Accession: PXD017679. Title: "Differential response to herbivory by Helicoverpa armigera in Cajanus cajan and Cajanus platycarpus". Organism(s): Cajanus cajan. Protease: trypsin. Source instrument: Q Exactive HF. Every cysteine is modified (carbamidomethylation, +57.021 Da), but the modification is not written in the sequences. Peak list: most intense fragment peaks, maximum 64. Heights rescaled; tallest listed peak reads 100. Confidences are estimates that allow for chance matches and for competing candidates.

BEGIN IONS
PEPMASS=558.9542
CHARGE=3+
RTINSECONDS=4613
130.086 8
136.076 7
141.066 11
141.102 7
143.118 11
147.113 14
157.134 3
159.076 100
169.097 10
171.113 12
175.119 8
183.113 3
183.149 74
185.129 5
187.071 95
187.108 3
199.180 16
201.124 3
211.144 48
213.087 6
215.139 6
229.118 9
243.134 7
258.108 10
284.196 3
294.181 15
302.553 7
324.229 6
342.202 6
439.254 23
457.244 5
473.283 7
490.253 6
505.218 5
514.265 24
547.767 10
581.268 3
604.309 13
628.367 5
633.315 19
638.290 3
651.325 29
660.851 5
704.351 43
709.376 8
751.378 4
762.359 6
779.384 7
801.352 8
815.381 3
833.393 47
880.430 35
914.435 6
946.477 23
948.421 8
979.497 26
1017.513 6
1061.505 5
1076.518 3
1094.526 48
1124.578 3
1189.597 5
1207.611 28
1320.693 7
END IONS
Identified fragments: 130.086 [y1-17]; 136.076 [immonium Y]; 141.102 [int(AP-28)]; 147.113 [y1]; 159.076 [a2]; 169.097 [int(AP)]; 183.113 [int(VT-18)]; 183.149 [int(PL-28)]; 187.071 [b2]; 201.124 [int(VT)]; 211.144 [int(PL)]; 229.118 [int(ID)]; 258.108 [b3]; 294.181 [y2]; 324.229 [int(PLI)]; 342.202 [int(LID)]; 439.254 [int(PLID)]; 457.244 [y3]; 490.253 [y8^2]; 505.218 [int(HGYF)]; 514.265 [y4]; 547.767 [y9^2]; 604.309 [y10^2]; 651.325 [y5]; 660.851 [y11^2]; 709.376 [y12^2]; 762.359 [y6-17]; 779.384 [y6]; 880.430 [y7]; 979.497 [y8]; 1076.518 [y9-18]; 1094.526 [y9]; 1189.597 [y10-18]; 1207.611 [y10]; 1320.693 [y11]
Candidate: DAAPLIDVTQHGYFK [high, 99%]
Monoisotopic mass: 1673.8413 Da | Mass error: -0.3 ppm | Intensity explained: 71% | Backbone bonds with an ion: 13 of 14 | From protein: 60S ribosomal protein L27a-3 (KK1_012574, A0A151TH23) | Location: 95-109 | Protein's organism: Cajanus cajan | Neutral mass: 1673.841 Da | Residues the ladder does not order: D1-A2